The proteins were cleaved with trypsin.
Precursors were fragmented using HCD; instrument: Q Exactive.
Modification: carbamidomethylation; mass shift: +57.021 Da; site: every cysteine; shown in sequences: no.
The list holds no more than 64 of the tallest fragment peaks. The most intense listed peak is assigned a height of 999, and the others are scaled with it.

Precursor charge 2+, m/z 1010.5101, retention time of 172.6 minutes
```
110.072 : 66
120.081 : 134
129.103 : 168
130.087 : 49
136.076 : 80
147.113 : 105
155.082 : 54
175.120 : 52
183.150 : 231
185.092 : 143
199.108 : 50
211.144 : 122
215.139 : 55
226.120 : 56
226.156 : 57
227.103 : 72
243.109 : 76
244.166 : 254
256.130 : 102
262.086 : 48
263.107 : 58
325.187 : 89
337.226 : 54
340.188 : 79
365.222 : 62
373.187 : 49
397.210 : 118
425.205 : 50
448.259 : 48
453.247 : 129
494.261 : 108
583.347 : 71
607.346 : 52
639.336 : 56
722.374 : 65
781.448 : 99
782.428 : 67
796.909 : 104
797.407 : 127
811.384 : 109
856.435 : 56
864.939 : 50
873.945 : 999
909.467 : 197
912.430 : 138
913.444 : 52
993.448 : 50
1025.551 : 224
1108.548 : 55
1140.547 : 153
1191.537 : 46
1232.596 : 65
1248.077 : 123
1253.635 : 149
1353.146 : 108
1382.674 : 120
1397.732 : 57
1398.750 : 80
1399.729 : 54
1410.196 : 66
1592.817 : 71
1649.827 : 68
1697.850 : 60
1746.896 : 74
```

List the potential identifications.
TTAPGPLELDLTGDLESYK
How sure: 0.99
Close rivals: n/a

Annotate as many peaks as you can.
129.103 y1-H2O; 130.087 y1-NH3; 136.076 immonium Y; 147.113 y1; 155.082 internal-PG; 183.150 internal-PL-CO; 185.092 b2-H2O; 211.144 internal-PL; 215.139 internal-LT; 226.120 internal-APG; 256.130 b3-H2O; 340.188 internal-PLE; 365.222 internal-PGPL; 397.210 y3; 494.261 internal-PGPLE; 607.346 internal-PGPLEL; 639.336 y5; 796.909 y14^2; 797.407 y14^2 M+1; 811.384 y7; 864.939 y16-H2O^2; 873.945 y16^2; 909.467 y17^2; 912.430 y8; 1140.547 y10; 1253.635 y11; 1382.674 y12; 1592.817 y14; 1649.827 y15; 1746.896 y16

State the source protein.
Rho GDP-dissociation inhibitor 1 (ARHGDIA, F1P3P3, Gallus gallus), residues 80 to 98; number of other genes with the same peptide: 1.